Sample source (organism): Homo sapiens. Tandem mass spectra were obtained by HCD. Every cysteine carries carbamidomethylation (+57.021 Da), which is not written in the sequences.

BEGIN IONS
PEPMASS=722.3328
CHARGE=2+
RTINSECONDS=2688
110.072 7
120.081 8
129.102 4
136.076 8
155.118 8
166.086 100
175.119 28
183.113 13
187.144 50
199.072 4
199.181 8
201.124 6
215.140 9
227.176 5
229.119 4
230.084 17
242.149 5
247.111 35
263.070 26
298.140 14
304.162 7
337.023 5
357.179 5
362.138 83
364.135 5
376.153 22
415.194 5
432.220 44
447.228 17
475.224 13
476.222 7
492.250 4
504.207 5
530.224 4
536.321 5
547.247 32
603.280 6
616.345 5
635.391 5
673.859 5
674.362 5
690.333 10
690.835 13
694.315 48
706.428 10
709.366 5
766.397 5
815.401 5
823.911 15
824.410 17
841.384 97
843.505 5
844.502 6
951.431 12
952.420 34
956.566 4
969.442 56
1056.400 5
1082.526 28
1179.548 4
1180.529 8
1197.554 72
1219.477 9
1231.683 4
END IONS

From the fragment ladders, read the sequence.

The precursor ion (m/z 722.3328, charge 2+) has a neutral mass of 1442.651 Da.

y ions read from the C-terminal end; the starting point is water plus a proton (19.018):
y1 175.119: +156.101 = R
y2 304.162: +129.043 = E
y3 432.220: +128.058 = Q
y4 547.247: +115.027 = D
y5 694.315: +147.068 = F
y6 841.384: +147.069 = F
y7 969.442: +128.058 = Q
y8 1082.526: +113.084 = L/I
y9 1197.554: +115.028 = D
Remaining mass between the last y ion and MH+: 246.10 = a gap that may be M(+15.99) + V (this step gives no order)

For the b series, read from the N-terminus and start from a proton (1.007):
b2 247.111: +246.104 = a gap that may be M(+15.99) + V (this step gives no order)
b3 362.138: +115.027 = D
b4 475.224: +113.086 = L/I
b5 603.280: +128.056 = Q

So far the sequence reads <gap 246.104>DLQFFDQER, with masses in place of the unread parts. L stands for leucine or isoleucine, which have the same mass.

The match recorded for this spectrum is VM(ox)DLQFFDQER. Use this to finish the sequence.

The gap of 246.104 is VM(ox), calculated 246.104.
The whole peptide comes to 1442.650 Da, against 1442.651 measured.

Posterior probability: 0.99
What each peak is:
ion	m/z
imm(F)	120.081
y1	175.119
b2-64	183.113
internal-DL-28	201.124
internal-DL	229.119
internal-LQ	242.149
b2	247.111
internal-M(ox)D	263.070
b3-64	298.140
y2	304.162
internal-DLQ	357.179
b3	362.138
internal-M(ox)DL	376.153
y3-17	415.194
y3	432.220
a4	447.228
b4	475.224
y7-18^2+	476.222
y4-17	530.224
y4	547.247
b5	603.280
precursor-64^2+	690.333
precursor-64^2+ 13C	690.835
y5	694.315
y6	841.384
y7-18	951.431
y7-17	952.420
y7	969.442
y8	1082.526
y9-18	1179.548
y9-17	1180.529
y9	1197.554